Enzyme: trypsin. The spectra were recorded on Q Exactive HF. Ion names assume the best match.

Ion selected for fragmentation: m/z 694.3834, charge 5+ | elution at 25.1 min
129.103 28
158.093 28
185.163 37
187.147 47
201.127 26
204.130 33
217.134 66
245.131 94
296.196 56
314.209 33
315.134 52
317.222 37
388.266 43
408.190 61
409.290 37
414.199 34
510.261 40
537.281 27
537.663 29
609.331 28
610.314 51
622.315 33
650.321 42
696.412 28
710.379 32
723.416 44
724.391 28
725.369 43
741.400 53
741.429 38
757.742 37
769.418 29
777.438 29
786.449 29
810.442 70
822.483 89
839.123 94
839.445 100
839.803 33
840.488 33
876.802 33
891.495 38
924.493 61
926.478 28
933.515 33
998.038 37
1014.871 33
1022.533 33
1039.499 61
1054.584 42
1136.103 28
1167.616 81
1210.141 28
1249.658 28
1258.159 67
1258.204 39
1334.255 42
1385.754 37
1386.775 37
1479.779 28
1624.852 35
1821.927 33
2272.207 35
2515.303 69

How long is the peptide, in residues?
It has 31 residues.

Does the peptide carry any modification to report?
No, none to report.

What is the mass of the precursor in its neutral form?
The m/z less the proton mass (1.00728), all multiplied by 5, is 3466.881 Da.

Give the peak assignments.
y_2 (204.13); y_3 (317.22); y_8 (810.44); y_9 (924.49); y_10 (1039.50); y_11 (1167.62); y_15 (1624.85); y_17 2+ (933.52); y_18 2+ (998.04); y_19 2+ (1054.58); y_20 2+ (1136.10); y_20 3+ (757.74); y_22 (2515.30); y_22 2+ (1258.16); y_22 3+ (839.12); y_23 3+ (876.80); b_3 (314.21); b_7 (741.40); b_8 (840.49); y_1-H2O (129.10); y_12-NH3 (1249.66); b_3-H2O (296.20); b_7-H2O (723.42); b_7-NH3 (724.39); b_8-H2O (822.48); a_2 (185.16); int PF-CO (217.13); int PF (245.13); int NAEV (414.20); int PFYLE (650.32)

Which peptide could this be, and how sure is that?
LVTLNAEVIPFYLEKLEQTVKDNDGHLALGK [99%]

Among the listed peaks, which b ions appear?
b3, b7 and b8.

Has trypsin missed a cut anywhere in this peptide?
Missed cleavages: 2; C-terminal to K15 and K21.